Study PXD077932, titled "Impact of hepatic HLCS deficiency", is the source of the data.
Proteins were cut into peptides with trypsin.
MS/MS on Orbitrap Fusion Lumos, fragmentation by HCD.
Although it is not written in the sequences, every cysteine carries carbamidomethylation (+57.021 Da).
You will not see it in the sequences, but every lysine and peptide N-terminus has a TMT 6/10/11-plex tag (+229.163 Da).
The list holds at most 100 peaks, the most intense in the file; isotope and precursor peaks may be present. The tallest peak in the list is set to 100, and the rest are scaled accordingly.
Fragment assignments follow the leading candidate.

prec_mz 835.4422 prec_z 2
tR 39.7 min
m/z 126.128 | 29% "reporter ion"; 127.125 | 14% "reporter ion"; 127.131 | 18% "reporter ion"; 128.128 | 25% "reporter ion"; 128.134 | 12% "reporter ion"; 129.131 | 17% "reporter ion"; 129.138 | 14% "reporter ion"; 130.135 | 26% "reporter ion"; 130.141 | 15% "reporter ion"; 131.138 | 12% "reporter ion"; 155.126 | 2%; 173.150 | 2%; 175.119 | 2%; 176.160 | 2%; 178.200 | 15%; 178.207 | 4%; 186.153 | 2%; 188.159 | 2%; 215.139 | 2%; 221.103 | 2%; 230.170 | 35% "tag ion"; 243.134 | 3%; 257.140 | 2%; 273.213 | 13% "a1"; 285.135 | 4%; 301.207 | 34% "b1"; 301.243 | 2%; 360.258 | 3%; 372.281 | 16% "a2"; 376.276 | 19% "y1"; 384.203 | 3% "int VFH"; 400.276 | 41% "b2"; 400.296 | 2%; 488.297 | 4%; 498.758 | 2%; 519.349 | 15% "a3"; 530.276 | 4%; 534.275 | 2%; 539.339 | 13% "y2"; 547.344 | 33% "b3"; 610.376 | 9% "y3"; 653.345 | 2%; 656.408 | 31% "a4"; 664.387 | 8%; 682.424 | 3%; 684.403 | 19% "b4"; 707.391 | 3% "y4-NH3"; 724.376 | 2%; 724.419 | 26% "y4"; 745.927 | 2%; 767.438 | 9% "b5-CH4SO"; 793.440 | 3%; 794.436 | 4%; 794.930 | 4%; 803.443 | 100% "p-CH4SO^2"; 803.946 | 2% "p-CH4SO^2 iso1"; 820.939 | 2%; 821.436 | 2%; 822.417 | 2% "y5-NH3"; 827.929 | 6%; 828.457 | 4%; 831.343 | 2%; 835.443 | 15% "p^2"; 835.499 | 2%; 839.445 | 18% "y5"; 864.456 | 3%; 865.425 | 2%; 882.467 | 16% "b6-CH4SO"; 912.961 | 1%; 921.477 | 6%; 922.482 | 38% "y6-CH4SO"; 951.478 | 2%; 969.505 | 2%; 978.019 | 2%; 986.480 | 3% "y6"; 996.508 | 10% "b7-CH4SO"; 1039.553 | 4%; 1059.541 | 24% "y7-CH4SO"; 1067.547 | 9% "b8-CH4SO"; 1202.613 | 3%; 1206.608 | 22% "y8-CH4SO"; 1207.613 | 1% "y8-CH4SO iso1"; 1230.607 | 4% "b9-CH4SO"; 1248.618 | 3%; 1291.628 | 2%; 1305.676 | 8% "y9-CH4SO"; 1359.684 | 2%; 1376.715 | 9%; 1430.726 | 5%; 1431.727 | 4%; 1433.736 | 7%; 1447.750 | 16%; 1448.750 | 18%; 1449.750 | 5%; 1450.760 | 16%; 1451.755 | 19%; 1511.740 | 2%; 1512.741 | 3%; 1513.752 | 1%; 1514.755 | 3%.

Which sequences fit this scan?
AVFHM[Oxidation]DNAYK
Conf.: very high, 99%